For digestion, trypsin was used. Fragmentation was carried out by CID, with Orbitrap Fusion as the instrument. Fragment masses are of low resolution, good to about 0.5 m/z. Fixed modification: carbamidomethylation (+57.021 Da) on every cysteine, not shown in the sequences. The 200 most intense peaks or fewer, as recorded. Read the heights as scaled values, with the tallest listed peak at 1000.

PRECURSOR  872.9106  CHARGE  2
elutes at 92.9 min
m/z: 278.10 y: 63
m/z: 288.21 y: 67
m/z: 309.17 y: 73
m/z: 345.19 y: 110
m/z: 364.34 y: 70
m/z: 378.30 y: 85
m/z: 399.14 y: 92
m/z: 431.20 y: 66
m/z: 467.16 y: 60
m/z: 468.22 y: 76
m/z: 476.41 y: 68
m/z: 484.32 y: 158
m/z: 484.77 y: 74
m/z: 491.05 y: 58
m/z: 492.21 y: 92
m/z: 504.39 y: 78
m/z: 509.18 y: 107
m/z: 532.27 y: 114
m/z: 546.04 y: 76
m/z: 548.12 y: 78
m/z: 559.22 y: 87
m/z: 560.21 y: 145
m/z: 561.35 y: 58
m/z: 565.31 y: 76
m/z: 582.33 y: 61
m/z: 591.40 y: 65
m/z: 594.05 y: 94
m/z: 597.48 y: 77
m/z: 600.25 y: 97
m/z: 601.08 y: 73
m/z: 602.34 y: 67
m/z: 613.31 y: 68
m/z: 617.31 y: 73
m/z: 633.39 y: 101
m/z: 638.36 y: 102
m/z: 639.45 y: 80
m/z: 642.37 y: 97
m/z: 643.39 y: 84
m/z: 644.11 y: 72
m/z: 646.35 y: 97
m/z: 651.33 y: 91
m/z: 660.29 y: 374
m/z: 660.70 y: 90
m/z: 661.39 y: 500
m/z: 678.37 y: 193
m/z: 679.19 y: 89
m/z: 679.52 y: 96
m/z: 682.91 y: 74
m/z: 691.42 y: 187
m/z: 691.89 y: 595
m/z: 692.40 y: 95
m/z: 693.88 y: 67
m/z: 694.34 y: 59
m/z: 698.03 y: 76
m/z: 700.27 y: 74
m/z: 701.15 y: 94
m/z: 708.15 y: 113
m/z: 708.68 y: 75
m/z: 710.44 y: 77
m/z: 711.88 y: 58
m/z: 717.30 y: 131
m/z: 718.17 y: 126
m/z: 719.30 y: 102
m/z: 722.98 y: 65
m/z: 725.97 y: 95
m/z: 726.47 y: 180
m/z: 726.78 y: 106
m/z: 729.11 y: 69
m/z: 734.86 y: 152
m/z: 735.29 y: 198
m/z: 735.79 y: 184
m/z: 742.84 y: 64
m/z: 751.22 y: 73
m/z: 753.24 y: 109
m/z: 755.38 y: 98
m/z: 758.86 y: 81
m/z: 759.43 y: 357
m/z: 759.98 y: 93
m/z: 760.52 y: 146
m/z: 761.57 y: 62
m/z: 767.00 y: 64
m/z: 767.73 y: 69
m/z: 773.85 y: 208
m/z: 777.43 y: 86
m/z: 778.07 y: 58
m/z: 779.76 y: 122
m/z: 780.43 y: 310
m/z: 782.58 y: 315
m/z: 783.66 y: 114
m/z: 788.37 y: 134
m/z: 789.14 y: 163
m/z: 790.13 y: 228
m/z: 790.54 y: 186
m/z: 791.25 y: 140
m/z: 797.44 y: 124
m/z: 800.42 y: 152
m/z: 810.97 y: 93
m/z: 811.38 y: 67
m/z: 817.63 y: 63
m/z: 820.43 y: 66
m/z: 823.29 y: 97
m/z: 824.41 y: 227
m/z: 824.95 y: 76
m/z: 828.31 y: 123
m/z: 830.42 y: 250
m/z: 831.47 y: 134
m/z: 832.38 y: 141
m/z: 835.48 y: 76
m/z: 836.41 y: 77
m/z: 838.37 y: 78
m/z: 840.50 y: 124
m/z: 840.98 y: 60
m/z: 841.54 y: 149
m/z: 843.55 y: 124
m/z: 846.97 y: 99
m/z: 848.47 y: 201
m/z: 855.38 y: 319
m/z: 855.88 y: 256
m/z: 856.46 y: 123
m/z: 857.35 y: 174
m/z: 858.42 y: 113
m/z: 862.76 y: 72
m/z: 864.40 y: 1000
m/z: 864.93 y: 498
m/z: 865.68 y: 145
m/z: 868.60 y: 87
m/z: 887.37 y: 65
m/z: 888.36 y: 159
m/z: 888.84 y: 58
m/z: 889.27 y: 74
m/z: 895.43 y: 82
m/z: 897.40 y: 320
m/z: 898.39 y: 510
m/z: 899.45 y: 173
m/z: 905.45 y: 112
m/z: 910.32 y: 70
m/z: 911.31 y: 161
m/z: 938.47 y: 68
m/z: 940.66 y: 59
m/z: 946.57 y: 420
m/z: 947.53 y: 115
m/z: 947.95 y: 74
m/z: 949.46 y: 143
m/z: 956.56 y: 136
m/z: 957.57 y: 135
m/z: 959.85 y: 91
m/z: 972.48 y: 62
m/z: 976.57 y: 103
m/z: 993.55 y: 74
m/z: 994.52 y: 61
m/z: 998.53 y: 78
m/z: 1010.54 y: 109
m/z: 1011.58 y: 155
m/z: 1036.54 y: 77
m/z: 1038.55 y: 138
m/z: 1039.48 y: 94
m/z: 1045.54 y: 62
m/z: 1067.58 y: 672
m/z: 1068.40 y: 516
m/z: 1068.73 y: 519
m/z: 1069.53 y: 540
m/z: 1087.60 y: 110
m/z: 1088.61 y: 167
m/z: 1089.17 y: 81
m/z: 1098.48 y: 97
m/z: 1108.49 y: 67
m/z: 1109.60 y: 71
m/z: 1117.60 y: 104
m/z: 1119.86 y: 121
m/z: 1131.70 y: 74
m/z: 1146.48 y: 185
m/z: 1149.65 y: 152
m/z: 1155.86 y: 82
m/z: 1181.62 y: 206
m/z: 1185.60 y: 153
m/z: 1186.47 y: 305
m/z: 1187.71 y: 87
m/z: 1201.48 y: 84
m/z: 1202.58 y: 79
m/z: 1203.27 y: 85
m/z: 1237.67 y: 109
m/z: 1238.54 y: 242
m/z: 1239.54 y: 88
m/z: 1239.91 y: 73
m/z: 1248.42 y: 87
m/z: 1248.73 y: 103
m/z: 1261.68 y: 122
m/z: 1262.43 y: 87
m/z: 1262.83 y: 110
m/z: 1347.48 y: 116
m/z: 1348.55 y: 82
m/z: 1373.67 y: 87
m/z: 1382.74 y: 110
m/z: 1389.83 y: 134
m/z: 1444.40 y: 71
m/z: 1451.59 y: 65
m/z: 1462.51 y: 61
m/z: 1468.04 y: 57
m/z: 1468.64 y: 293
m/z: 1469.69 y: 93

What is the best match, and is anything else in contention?
GETGYGIGLGSDNFVMK (confidence 99%)

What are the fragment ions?
y2 278.10 | b3 288.21 | b4 345.19 | b6 565.31 | y5 638.36 | b7-18 660.29 | b7 678.37 | b7 13C 679.19 | b8-18 717.30 | b8 735.29 | y6 753.24 | b9-18 830.42 | b9-18 13C 831.47 | y7 840.50 | b9 848.47 | precursor-18(2+) 864.40 | b10-18 887.37 | y8 897.40 | b10 905.45 | y9-17 993.55 | y9 1010.54 | y10 1067.58 | y10 13C 1068.40 | y12 1237.67

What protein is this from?
PDZ domain-containing protein (AB1Y20_016036, A0AB34K2R7), residues 21 to 37.

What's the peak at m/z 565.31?
The peak at m/z 565.31 is b6: the first 6 residues (GETGYG), charge 1+.

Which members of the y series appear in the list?
y2, y5, y6, y7, y8, y9, y10 and y12.